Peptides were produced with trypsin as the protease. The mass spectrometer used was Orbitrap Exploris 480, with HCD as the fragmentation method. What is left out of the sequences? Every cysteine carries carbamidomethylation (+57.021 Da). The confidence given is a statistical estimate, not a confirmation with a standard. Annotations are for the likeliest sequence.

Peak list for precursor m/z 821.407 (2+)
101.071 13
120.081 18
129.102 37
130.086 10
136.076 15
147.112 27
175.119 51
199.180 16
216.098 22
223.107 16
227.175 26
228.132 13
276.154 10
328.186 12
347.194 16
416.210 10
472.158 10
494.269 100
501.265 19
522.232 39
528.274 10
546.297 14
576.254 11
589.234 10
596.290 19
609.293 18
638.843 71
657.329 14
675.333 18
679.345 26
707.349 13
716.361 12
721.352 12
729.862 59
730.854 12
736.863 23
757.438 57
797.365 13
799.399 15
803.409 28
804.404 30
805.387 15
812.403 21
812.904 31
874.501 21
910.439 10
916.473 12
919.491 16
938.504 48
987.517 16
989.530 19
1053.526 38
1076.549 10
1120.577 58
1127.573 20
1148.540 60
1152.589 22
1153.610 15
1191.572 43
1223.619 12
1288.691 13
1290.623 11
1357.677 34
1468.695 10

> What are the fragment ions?
175.12 is y(1), 494.27 is y(4), 609.29 is y(5), 797.37 is y(7), 910.44 is y(8), 1120.58 is y(10), 638.84 is y(11)++, 522.23 is b(4), 1148.54 is b(10), 223.11 is a(2), 812.40 is p-H2O++, 812.90 is p-NH3++, 120.08 is immonium F, 136.08 is immonium Y

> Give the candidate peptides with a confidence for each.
{"SYDRPLIMGDFTAR": "firm"}

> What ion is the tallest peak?
Ion y(4) is the peak at m/z 494.269: the last 4 residues (FTAR), charge 1+.

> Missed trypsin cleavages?
No missed cleavages.

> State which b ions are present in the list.
b4 and b10.

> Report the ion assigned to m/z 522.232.
m/z 522.232, ion b(4), the first 4 residues (SYDR), charge 1+.